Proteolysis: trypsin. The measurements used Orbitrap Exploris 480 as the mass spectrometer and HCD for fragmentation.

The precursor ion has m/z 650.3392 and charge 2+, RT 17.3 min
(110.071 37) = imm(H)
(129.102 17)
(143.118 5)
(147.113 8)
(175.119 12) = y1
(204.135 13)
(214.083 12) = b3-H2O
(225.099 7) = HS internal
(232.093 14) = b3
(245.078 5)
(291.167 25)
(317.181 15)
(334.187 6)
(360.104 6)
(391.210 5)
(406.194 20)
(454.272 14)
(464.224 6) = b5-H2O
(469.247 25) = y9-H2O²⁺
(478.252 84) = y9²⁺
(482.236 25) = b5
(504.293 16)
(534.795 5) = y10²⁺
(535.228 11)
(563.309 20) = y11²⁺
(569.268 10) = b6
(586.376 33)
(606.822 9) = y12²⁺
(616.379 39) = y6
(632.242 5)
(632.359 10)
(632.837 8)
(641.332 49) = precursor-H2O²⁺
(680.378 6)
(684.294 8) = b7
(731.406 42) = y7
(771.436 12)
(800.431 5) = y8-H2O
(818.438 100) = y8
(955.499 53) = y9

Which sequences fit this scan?
SSGIHSN(deam)GLSLAR - confident

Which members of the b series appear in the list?
b3, b5, b6 and b7.